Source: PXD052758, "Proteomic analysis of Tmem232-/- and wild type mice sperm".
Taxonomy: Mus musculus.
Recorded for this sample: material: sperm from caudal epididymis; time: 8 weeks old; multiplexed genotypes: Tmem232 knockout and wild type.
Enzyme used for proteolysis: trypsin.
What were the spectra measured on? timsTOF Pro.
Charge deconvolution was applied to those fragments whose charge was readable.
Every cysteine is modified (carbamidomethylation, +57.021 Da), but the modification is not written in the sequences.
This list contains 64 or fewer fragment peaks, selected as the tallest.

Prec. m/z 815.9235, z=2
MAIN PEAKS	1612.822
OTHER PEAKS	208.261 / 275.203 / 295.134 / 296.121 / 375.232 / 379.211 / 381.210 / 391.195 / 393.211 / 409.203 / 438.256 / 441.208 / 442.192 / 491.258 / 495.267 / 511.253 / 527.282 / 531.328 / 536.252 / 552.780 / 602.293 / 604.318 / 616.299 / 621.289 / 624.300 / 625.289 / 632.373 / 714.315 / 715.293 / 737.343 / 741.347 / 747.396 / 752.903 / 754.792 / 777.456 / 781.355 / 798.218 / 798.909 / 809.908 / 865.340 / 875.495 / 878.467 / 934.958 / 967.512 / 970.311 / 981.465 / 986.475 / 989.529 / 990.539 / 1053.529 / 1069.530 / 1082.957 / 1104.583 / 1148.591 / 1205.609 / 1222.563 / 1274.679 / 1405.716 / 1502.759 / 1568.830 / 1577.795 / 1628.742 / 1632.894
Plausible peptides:
* QPSITDNKDGTVTVR (0.99)
PTMs: none
Molecular formula: C67H115N21O26
Intensity explained: 29%
Bonds covered: 9 of 14
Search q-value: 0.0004
Organism: Mus musculus
Observed mass: 1629.832 Da
Peptide ends: one end was not made by the enzyme
Order not shown by the fragments: S3-I4, G10-V12, T13-R15
Explained peaks: y3 (375.232) | y6 (632.373) | y7 (747.396) | y8 (875.495) | y8^2 (438.256) | y9 (989.529) | y9^2 (495.267) | y10 (1104.583) | y10^2 (552.780) | y11 (1205.609) | y13 (1405.716) | y14 (1502.759) | b5 (527.282) | b3-18 (295.134) | b3-17 (296.121) | b4-17 (409.203) | b6-18 (624.300) | b6-17 (625.289) | b9-18 (981.465)